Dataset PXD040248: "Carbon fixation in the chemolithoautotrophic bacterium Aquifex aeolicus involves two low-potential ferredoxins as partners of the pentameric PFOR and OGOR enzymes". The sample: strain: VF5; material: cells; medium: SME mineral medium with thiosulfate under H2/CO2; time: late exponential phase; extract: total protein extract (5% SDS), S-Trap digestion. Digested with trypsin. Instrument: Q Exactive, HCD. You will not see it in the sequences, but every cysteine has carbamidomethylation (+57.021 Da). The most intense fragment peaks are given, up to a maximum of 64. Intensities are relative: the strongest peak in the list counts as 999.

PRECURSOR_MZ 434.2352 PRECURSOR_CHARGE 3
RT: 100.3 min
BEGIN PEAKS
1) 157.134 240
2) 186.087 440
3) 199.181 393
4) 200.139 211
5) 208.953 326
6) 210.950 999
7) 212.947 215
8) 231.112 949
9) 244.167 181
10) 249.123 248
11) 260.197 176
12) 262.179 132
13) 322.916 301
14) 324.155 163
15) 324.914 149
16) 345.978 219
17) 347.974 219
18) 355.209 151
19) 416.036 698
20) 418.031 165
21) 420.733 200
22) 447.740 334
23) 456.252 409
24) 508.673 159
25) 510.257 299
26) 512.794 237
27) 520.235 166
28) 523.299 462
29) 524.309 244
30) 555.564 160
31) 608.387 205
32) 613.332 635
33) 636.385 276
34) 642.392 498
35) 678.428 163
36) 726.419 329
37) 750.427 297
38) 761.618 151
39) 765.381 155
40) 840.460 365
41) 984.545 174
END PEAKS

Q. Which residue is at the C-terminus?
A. Lysine, symbol K.

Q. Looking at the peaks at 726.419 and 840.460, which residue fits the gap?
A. A difference of 114.041 is observed; it matches asparagine (N), residue mass 114.043.

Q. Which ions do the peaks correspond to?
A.
  613.332 y(5)
  456.252 y(8)++
  840.460 y(7)
  447.740 y(8)-NH3++
  726.419 y(6)
  249.123 a(2)
  512.794 y(9)++
  420.733 y(7)++
  260.197 y(2)

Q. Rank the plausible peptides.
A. EFLANLSHELK, probability 0.99